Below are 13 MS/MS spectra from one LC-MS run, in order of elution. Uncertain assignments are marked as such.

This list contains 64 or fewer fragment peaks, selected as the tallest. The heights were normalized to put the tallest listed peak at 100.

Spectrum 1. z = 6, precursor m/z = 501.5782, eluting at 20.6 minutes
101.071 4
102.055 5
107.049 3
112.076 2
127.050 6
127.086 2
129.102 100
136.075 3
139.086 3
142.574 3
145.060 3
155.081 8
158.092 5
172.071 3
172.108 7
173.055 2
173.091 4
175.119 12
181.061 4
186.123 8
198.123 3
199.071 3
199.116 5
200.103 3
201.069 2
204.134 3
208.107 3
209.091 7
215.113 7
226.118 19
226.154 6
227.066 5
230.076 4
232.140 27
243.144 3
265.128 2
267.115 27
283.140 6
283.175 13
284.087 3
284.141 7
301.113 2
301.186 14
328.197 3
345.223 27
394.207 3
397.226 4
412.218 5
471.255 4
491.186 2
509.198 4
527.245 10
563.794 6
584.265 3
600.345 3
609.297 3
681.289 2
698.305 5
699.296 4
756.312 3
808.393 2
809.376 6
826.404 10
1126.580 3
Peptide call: no reliable match

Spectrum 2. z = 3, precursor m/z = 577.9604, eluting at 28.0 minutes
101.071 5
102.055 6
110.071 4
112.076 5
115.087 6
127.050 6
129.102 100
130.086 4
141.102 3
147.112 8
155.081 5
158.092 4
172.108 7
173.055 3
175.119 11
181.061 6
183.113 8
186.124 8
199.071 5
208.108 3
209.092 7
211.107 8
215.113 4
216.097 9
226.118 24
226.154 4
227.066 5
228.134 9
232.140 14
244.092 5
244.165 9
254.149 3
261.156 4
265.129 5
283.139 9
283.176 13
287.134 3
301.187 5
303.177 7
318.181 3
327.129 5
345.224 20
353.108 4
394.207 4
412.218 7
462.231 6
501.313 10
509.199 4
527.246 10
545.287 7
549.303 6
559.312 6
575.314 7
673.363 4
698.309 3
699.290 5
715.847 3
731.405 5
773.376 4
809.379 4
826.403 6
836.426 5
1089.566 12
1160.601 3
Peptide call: LNESQAPK[+27.9949]ADNKFNK
Conf.: 35%
Competing matches: none of these - 65%
Ion assignments:
* 129.10 = y1-H2O
* 1089.57 = y9
* 228.13 = b2
* 211.11 = b2-NH3
* 147.11 = y1
* 545.29 = y9(2+)
* 102.06 = immonium E
* 101.07 = immonium Q
* 836.43 = y7
* 130.09 = y1-NH3
* 261.16 = y2
* 1160.60 = y10

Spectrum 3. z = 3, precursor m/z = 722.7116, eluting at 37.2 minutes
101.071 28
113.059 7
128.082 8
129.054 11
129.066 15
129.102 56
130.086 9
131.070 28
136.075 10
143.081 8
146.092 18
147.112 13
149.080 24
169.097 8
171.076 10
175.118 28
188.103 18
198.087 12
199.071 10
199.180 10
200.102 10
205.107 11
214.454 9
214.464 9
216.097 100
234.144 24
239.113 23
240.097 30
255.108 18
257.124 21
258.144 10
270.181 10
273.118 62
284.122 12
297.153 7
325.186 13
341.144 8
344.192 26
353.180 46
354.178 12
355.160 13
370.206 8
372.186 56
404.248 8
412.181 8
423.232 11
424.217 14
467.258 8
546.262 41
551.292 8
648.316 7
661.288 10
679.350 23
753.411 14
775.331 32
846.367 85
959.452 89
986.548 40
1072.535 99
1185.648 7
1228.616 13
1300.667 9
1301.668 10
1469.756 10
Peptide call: QQLAQQPAN[+0.9840]GAAPLKEDAVSK with an M+1 precursor
Conf.: 90%
Ion assignments:
* 129.10 = y1-H2O
* 353.18 = b3-NH3
* 986.55 = y9
* 240.10 = b2-NH3
* 101.07 = a1
* 234.14 = y2
* 239.11 = b2-H2O
* 679.35 = b6-H2O
* 257.12 = b2
* 424.22 = b4-NH3
* 147.11 = y1
* 284.12 = int. PAN[+0.9840]
* 354.18 = int. QQP
* 423.23 = b4-H2O
* 1301.67 = y13 iso1
* 200.10 = int. GAA
* 258.14 = int. AVS
* 130.09 = y1-NH3
* 1300.67 = y13
* 412.18 = int. QPAN[+0.9840]
* 551.29 = b5-H2O
* 404.25 = y4
* 370.21 = b3
* 341.14 = int. PAN[+0.9840]G
* 648.32 = y6
* 1185.65 = y12
* 297.15 = int. QPA

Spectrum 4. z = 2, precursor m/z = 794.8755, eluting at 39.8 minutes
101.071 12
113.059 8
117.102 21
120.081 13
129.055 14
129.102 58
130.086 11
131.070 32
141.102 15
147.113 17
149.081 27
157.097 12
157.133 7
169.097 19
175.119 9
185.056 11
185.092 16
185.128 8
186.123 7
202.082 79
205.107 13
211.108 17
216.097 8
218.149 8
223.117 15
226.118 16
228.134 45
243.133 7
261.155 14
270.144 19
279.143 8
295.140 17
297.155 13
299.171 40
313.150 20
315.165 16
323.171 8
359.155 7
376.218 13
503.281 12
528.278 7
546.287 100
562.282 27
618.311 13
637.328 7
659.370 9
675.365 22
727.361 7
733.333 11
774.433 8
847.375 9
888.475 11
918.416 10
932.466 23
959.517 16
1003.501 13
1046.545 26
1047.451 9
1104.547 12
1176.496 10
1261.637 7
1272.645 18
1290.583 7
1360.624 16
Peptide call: DDPSQSANVLGETQK
Conf.: 40%
Competing matches: none of these - 60%
Ion assignments:
* 129.10 = y1-H2O
* 562.28 = y5
* 1046.55 = y10
* 675.37 = y6
* 147.11 = y1
* 959.52 = y9
* 376.22 = y3
* 101.07 = immonium Q
* 130.09 = y1-NH3
* 888.48 = y8
* 774.43 = y7
* 1261.64 = y12

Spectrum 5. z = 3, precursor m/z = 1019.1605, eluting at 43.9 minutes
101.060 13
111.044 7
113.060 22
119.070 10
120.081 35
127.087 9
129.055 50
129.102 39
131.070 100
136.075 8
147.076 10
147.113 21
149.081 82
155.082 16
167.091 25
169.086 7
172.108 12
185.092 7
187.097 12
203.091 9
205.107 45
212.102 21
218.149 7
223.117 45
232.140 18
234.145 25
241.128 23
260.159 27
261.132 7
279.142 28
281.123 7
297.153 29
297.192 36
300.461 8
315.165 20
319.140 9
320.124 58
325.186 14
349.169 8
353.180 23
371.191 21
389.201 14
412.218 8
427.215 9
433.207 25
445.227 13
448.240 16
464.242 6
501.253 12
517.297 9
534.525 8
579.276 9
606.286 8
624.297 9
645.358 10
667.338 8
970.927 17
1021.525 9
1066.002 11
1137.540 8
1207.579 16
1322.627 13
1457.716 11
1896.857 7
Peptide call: GPGLSTEPSVPDAQVSTRPSQSAGN[+0.9840]ADVN[+0.9840]SK
Conf.: 40%
Competing matches: GPGLSTEPSVPDAQVSTRPSQ[+0.9840]SAGNADVN[+0.9840]SK - 25%; GPGLSTEPSVPDAQ[+0.9840]VSTRPSQSAGNADVN[+0.9840]SK - 20%; none of these - 15%
The peaks do not settle the modification site.
Ion assignments (top candidate):
* 129.10 = y1-H2O
* 297.19 = a4
* 234.15 = y2
* 212.10 = b3
* 147.11 = y1
* 1207.58 = y24(2+)
* 155.08 = b2
* 448.24 = y4
* 325.19 = b4
* 1322.63 = y26(2+)
* 1066.00 = y21(2+)
* 127.09 = a2
* 624.30 = b7-H2O
* 1137.54 = b12
* 349.17 = y3
* 412.22 = b5

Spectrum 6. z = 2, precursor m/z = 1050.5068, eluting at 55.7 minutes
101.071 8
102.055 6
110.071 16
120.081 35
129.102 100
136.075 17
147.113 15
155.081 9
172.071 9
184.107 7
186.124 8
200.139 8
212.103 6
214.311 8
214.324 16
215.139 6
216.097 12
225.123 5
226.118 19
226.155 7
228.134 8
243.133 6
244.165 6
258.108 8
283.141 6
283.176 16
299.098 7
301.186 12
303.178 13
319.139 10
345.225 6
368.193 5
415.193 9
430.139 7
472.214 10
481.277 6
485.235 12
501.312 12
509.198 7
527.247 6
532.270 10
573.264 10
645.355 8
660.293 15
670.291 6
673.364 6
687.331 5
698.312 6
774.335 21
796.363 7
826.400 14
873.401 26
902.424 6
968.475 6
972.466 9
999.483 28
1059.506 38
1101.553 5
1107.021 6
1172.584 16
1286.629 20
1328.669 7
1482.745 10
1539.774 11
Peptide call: LSGDGMGPVNISVVNSTGGN[-17.0265]GGK
Conf.: 70%
Competing matches: none of these - 30%
Ion assignments:
* 129.10 = y1-H2O
* 1059.51 = y12
* 873.40 = y10
* 774.34 = y9
* 1286.63 = y14
* 1172.58 = y13
* 147.11 = y1
* 660.29 = y8
* 216.10 = int. TGG
* 1539.77 = y17
* 1482.75 = y16
* 472.21 = y6
* 573.26 = y7
* 415.19 = y5
* 972.47 = y11
* 186.12 = y2-H2O
* 796.36 = b9-H2O
* 368.19 = int. GPVN

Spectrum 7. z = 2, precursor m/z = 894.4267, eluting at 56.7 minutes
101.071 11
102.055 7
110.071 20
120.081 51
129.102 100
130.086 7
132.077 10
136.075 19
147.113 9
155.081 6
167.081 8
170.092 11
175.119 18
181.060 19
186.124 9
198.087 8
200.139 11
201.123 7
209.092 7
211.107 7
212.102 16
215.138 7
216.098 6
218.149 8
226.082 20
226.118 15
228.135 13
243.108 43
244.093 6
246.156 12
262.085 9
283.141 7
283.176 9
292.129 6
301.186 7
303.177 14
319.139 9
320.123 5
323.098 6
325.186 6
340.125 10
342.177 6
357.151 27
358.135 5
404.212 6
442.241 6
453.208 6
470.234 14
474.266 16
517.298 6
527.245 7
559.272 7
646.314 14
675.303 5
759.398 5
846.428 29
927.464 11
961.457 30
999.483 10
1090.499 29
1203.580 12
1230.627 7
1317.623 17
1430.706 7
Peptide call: NQNINLEN[+0.9840]SLGDVEAR with an M+1 precursor
Conf.: 90%
Ion assignments:
* 243.11 = b2
* 961.46 = y9
* 846.43 = y8
* 1090.50 = y10
* 357.15 = b3
* 226.08 = b2-NH3
* 175.12 = y1
* 1317.62 = y12
* 474.27 = y4
* 646.31 = y6
* 470.23 = b4
* 246.16 = y2
* 1203.58 = y11
* 101.07 = immonium Q
* 340.13 = b3-NH3
* 1430.71 = y13
* 102.06 = immonium E
* 342.18 = int. NIN
* 453.21 = b4-NH3
* 442.24 = a4
* 759.40 = y7

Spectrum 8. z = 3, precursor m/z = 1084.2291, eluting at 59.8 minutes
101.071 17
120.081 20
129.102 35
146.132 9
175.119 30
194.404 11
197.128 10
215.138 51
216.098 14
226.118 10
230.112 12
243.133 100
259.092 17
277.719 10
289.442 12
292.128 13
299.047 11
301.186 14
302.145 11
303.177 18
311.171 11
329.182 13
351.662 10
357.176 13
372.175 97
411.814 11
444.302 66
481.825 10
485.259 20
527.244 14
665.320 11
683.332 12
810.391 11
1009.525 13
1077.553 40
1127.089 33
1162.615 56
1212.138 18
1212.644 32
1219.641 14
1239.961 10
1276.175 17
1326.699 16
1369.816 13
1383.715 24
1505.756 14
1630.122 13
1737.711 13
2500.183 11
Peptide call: IEELNTQVAVHSEQIQISK[+114.0317]TEVTDLRR
Conf.: 40%
Competing matches: none of these - 60%
Ion assignments:
* 243.13 = b2
* 372.18 = b3
* 444.30 = y3
* 1162.62 = y19(2+)
* 215.14 = a2
* 1077.55 = y17(2+)
* 1127.09 = y18(2+)
* 1212.64 = y20(2+) iso1
* 175.12 = y1
* 1383.72 = y23(2+)
* 485.26 = b4
* 1212.14 = y20(2+)
* 101.07 = immonium Q
* 259.09 = int. EE
* 1276.18 = y21(2+)
* 1326.70 = y22(2+)
* 216.10 = int. NT
* 329.18 = int. LNT
* 357.18 = int. ELN
* 230.11 = int. TQ
* 810.39 = b7-H2O
* 311.17 = int. LNT-H2O

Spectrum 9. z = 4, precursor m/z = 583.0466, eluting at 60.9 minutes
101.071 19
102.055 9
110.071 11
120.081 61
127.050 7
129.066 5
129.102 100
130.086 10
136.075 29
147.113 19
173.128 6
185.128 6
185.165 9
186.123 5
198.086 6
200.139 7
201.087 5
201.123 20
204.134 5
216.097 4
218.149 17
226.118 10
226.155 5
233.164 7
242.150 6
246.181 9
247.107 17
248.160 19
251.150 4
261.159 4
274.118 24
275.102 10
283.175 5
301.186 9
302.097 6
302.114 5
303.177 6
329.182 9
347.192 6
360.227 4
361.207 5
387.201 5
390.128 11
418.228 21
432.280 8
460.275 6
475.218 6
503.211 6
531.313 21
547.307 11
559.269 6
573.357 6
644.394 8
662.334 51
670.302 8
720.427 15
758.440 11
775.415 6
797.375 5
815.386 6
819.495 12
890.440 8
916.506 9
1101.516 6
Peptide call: N[-17.0265]GFIQSLKDDPSQSANLLAEAK
Conf.: 30%
Competing matches: none of these - 70%
Ion assignments:
* 129.10 = y1-H2O
* 120.08 = immonium F
* 274.12 = a3
* 418.23 = y4
* 531.31 = y5
* 201.12 = y2-NH3
* 101.07 = immonium Q
* 147.11 = y1
* 218.15 = y2
* 758.44 = y7
* 130.09 = y1-NH3
* 916.51 = y9
* 329.18 = y3-H2O
* 102.06 = immonium E
* 644.39 = y6
* 200.14 = y2-H2O
* 127.05 = a2
* 347.19 = y3
* 1101.52 = b10
* 302.11 = b3

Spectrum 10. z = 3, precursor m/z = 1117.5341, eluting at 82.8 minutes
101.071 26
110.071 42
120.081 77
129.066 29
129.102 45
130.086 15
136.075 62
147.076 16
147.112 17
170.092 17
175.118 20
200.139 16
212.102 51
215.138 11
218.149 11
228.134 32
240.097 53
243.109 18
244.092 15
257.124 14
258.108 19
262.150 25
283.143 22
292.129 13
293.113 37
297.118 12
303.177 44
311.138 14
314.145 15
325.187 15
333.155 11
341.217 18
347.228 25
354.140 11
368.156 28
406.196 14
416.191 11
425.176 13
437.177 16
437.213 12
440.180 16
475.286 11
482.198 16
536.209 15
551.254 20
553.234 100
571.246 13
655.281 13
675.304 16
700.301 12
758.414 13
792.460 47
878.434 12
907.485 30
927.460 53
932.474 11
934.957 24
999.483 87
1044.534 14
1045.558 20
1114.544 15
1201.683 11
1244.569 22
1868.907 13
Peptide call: EQQNAFYEILNMPNLNEEQRN[-17.0265]GFIQSLK
Conf.: 15%
Competing matches: EQQNAFYEILN[-17.0265]MPNLNEEQRNGFIQSLK - 5%; EQQNAFYEILNMPN[-17.0265]LNEEQRNGFIQSLK - 5%; EQQNAFYEILNMPNLN[-17.0265]EEQRNGFIQSLK - 5%; none of these - 70%
The peaks do not settle the modification site.
Ion assignments (top candidate):
* 553.23 = b5-H2O
* 120.08 = immonium F
* 136.08 = immonium Y
* 240.10 = b2-H2O
* 792.46 = y7
* 129.10 = y1-H2O
* 368.16 = b3-H2O
* 101.07 = immonium Q
* 347.23 = y3
* 258.11 = b2
* 341.22 = int. ILN
* 147.11 = y1
* 440.18 = int. FYE
* 482.20 = b4-H2O
* 130.09 = y1-NH3
* 314.15 = int. QNA
* 325.19 = int. PNL
* 406.20 = int. YEI
* 571.25 = b5
* 700.30 = b6-H2O
* 878.43 = y15-NH3(2+)
* 475.29 = y4
* 333.16 = int. NAF

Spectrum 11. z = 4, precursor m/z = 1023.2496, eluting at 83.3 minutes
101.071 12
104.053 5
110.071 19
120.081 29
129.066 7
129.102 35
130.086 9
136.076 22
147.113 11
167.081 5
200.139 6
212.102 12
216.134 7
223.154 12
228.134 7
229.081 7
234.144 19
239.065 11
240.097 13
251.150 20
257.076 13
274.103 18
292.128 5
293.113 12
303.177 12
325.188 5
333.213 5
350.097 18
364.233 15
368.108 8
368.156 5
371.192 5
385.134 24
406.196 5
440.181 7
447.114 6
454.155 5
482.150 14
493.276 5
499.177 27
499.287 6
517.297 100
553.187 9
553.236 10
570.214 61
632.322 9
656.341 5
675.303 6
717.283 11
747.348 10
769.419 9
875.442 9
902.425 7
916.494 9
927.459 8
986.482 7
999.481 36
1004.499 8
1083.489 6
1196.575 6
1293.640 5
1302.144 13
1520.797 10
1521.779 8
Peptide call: EQQNAFYEILHLPNLTEEQRN[+0.9840]GFIQSLKDDPSVSK with an M+1 precursor
Conf.: 65%
Competing matches: EQQN[+0.9840]AFYEILHLPNLTEEQRN[+0.9840]GFIQSLKDDPSVSK - 5%; EQQNAFYEILHLPN[+0.9840]LTEEQRN[+0.9840]GFIQSLKDDPSVSK - 5%; none of these - 25%
Ion assignments (top candidate):
* 517.30 = y5
* 129.10 = y1-H2O
* 120.08 = immonium F
* 136.08 = immonium Y
* 234.14 = y2
* 110.07 = immonium H
* 364.23 = int. ILH
* 240.10 = b2-H2O
* 1302.14 = y23(2+)
* 101.07 = immonium Q
* 147.11 = y1
* 553.24 = b5-H2O
* 747.35 = y7
* 1520.80 = y14
* 875.44 = y8
* 632.32 = y6
* 130.09 = y1-NH3
* 216.13 = y2-H2O
* 440.18 = int. FYE
* 499.29 = y5-H2O
* 368.16 = b3-H2O
* 371.19 = int. PSVS
* 333.21 = y3
* 493.28 = int. EILH
* 325.19 = int. LPN
* 406.20 = int. YEI
* 1293.64 = y23-NH3(2+)

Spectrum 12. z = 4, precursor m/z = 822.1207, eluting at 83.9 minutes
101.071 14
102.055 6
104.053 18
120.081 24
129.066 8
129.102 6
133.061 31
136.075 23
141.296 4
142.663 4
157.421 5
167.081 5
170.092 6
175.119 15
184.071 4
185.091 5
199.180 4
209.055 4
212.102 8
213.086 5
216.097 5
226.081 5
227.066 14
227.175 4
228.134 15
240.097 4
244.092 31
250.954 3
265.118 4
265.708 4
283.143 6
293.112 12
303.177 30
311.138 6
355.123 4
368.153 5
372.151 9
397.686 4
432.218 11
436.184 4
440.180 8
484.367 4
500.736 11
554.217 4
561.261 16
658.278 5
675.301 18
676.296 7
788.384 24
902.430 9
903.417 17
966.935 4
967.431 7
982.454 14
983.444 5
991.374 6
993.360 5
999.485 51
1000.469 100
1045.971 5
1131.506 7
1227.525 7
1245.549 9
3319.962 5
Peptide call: ADNNFNKEQQN[+0.9840]AFYEILNMPN[+0.9840]LNEEQR
Conf.: 20%
Competing matches: ADNN[+0.9840]FNKEQQNAFYEILNMPN[+0.9840]LNEEQR - 15%; ADN[+0.9840]NFNKEQQNAFYEILNMPN[+0.9840]LNEEQR - 15%; ADNNFN[+0.9840]KEQQNAFYEILNMPN[+0.9840]LNEEQR - 15%; none of these - 35%
The peaks do not settle the modification site.
Ion assignments (top candidate):
* 1000.47 = y8
* 244.09 = int. QN[+0.9840]
* 303.18 = y2
* 120.08 = immonium F
* 788.38 = y6
* 136.08 = immonium Y
* 675.30 = y5
* 104.05 = immonium M
* 903.42 = y7
* 561.26 = y4
* 175.12 = y1
* 228.13 = int. LN
* 101.07 = immonium Q
* 982.45 = y8-H2O
* 293.11 = int. YE
* 432.22 = y3
* 500.74 = y8(2+)
* 372.15 = int. QQN[+0.9840]
* 1245.55 = y10
* 440.18 = int. FYE
* 1131.51 = y9
* 311.14 = int. FY
* 283.14 = int. FY-CO
* 102.06 = immonium E
* 185.09 = int. PN[+0.9840]-CO
* 213.09 = int. PN[+0.9840]
* 216.10 = int. QN[+0.9840]-CO
* 983.44 = y8-NH3
* 658.28 = y5-NH3
* 199.18 = int. IL-CO
* 227.18 = int. IL
* 265.12 = int. YE-CO

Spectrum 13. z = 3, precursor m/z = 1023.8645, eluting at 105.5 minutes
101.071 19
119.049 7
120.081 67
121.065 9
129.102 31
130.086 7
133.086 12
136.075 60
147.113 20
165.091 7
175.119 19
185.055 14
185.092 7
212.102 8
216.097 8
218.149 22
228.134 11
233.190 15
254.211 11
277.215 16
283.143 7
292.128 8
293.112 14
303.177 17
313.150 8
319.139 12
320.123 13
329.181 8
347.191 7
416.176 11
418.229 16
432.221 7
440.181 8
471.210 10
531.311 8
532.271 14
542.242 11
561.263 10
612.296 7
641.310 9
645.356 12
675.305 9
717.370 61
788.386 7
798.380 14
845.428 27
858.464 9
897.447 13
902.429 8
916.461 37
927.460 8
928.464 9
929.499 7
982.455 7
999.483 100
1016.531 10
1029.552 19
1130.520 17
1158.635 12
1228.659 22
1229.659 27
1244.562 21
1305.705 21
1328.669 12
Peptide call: ASQEPVWVEVM[+15.9949]VEILLSLLAQPSNLMR with an M+1 precursor
Conf.: 90%
Ion assignments:
* 717.37 = y6
* 916.46 = y8
* 845.43 = y7
* 1229.66 = y11
* 101.07 = immonium Q
* 175.12 = y1
* 1029.55 = y9
* 798.38 = b7
* 897.45 = b8
* 416.18 = b4
* 313.15 = int. QPS
* 612.30 = b6

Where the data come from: Biological source: Mus musculus. Sample conditions: strain: Fh1fl/fl cell line; material: cells; genotype: wild type (Fh1 floxed); time: 48 hours culture; extract: RIME immunoprecipitation, on-bead tryptic digest. The peptides result from digestion with trypsin. MS instrument: Q Exactive HF | fragmentation: HCD.